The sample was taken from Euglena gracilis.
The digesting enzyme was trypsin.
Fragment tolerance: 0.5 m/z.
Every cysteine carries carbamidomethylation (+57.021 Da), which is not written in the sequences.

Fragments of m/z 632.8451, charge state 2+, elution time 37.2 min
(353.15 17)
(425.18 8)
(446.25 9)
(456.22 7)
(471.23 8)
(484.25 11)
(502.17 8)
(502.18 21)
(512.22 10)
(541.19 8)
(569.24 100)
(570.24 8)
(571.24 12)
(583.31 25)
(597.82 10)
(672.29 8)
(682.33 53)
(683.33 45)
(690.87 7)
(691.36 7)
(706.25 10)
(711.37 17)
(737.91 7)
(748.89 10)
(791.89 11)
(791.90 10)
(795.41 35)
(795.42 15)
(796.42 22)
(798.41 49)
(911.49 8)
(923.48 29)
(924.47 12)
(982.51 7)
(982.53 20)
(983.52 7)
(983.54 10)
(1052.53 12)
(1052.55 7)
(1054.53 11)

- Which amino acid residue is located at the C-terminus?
  Arginine, written R.

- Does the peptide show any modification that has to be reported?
  No, there is none to report.

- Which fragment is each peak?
  y3 +YSR 425.18, y4 +S 512.22, y5 +G 569.24, y6 +L 682.33, y7 +L 795.41, y8 +Q 923.48, y9 +E 1052.53, b5 583.31, y5 iso1 570.24, y8 iso1 924.47

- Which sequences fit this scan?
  {"VLEQLLGSYSR": 0.99}